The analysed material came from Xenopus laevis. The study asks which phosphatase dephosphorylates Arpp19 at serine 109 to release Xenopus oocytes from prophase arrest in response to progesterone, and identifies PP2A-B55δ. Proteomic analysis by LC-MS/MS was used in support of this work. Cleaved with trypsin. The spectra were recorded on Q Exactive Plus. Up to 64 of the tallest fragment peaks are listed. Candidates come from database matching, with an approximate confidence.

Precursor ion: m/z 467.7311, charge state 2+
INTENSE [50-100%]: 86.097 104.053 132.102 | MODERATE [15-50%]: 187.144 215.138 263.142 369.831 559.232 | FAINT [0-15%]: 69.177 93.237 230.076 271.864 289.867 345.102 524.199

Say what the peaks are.
132.10 → y1 +L
263.14 → y2 +M
215.14 → b2 +TL
559.23 → b5 +DND
187.14 → a2
230.08 → internal-DN
345.10 → internal-DND
86.10 → imm(L/I)
104.05 → imm(M)

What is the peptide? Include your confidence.
TLDNDIML
Posterior probability: 95%
Next best: none found

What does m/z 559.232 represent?
m/z: 559.232 | Ion: b5 | Description: the first 5 residues (TLDND), charge 1+

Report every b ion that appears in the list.
b2 and b5.